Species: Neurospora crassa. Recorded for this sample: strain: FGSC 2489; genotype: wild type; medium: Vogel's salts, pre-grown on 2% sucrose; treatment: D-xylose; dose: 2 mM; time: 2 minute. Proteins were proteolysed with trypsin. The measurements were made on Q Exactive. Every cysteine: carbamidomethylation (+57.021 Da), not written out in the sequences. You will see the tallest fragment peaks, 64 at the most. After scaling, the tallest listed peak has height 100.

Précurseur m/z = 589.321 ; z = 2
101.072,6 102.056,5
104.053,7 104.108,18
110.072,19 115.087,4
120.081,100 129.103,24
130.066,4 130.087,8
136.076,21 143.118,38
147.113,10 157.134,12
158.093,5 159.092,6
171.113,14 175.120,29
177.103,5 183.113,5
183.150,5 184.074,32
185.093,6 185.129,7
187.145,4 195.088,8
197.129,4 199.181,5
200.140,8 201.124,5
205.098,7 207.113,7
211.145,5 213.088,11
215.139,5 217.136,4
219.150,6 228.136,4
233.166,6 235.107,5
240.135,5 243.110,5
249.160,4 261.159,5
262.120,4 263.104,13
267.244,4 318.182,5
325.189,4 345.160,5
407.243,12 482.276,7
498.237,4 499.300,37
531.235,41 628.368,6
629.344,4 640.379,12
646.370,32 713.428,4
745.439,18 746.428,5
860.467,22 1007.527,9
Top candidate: GLFDVFPGGIR (0.99)
PTMs: none
Molecular formula: C56H84N14O14
Theoretical neutral mass: 1176.6291 Da
Share of listed intensity explained: 48%
Bonds covered: 6 of 10
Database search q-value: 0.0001
Source protein: DUF221 domain-containing protein (NCU08316, Q7SA72)
Protein positions: 295-305
Organism: Neurospora crassa
Neutral mass: 1176.627 Da
Explained peaks:
101.072,6[?] 102.056,5[?]
104.053,7[?] 104.108,18[?]
110.072,19[?] 115.087,4[?]
120.081,100[immonium F] 129.103,24[?]
130.066,4[?] 130.087,8[?]
136.076,21[?] 143.118,38[a2+]
147.113,10[?] 157.134,12[?]
158.093,5[y1-NH3+] 159.092,6[?]
171.113,14[b2+] 175.120,29[y1+]
177.103,5[?] 183.113,5[?]
183.150,5[?] 184.074,32[?]
185.093,6[?] 185.129,7[?]
187.145,4[?] 195.088,8[?]
197.129,4[?] 199.181,5[?]
200.140,8[?] 201.124,5[?]
205.098,7[?] 207.113,7[?]
211.145,5[?] 213.088,11[?]
215.139,5[?] 217.136,4[?]
219.150,6[?] 228.136,4[int GGI]
233.166,6[int LF-CO] 235.107,5[int FD-CO]
240.135,5[?] 243.110,5[?]
249.160,4[?] 261.159,5[int LF]
262.120,4[?] 263.104,13[int FD]
267.244,4[?] 318.182,5[b3+]
325.189,4[int PGGI] 345.160,5[?]
407.243,12[?] 482.276,7[y5-NH3+]
498.237,4[?] 499.300,37[y5+]
531.235,41[?] 628.368,6[?]
629.344,4[y6-NH3+] 640.379,12[?]
646.370,32[y6+] 713.428,4[?]
745.439,18[y7+] 746.428,5[?]
860.467,22[y8+] 1007.527,9[y9+]